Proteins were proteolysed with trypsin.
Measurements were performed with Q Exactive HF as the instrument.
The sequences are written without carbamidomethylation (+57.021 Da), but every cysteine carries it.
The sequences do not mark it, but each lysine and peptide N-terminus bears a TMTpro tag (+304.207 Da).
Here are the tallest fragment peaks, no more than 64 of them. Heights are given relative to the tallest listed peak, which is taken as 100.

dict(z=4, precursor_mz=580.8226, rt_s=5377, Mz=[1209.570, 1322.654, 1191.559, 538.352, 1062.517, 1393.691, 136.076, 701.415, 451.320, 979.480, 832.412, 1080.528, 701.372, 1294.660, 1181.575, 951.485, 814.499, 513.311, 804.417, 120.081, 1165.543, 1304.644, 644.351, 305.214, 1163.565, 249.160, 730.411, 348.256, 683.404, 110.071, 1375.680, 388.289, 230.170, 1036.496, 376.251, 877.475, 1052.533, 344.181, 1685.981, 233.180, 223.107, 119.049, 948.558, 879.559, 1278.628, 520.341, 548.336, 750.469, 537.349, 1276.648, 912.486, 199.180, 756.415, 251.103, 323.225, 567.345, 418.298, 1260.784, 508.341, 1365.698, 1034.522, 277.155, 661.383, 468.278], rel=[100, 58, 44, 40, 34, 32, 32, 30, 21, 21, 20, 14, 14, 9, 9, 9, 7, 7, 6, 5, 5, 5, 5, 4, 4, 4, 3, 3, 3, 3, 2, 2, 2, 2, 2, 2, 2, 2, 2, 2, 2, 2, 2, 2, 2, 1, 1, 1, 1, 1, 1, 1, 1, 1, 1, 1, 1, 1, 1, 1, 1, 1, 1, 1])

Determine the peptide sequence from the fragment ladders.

The precursor ion (m/z 580.8226, charge 4+) has a neutral mass of 2319.261 Da.

y series, read from the C-terminus, beginning at water plus a proton (19.018):
y1 451.320: +432.302 = K(+304.21)
y2 538.352: +87.032 = S
y3 701.415: +163.063 = Y
y4 814.499: +113.084 = L/I
What remains between the final y ion and the whole peptide (MH+)? 1505.77 = a stretch that the mass alone does not identify

From a start of one proton (1.007), the b ions read from the N-terminal end:
b1 376.251: +375.244 = A with the terminal +304.21
b2 513.311: +137.060 = H
b3 644.351: +131.040 = M
b4 701.372: +57.021 = G
b5 832.412: +131.040 = M
b6 979.480: +147.068 = F
b7 1080.528: +101.048 = T
b8 1209.570: +129.042 = E
b9 1322.654: +113.084 = L/I
b10 1393.691: +71.037 = A

b 1393.691 plus y 814.499 differs from the neutral mass plus two protons by 113.09 = L/I

The spectrum matches AHMGMFTELAILYSK, whose calculated mass is 2319.262 Da. Telling L from I takes more than these masses.

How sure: confident
Fragment annotation:
- imm H, 110.071
- imm F, 120.081
- imm Y, 136.076
- int. YS-CO, 223.107
- int. LY-CO, 249.160
- int. YS, 251.103
- int. LY, 277.155
- whole tag, 305.214
- int. TEL, 344.181
- a1, 348.256
- b1, 376.251
- y1, 451.320
- b2, 513.311
- y2-H2O, 520.341
- y2, 538.352
- b3, 644.351
- y3-H2O, 683.404
- b4, 701.372
- y3, 701.415
- a5, 804.417
- y4, 814.499
- b5, 832.412
- a6, 951.485
- b6, 979.480
- a7, 1052.533
- b7-H2O, 1062.517
- b7, 1080.528
- a8, 1181.575
- b8-H2O, 1191.559
- b8, 1209.570
- a9, 1294.660
- b9-H2O, 1304.644
- b9, 1322.654
- a10, 1365.698
- b10-H2O, 1375.680
- b10, 1393.691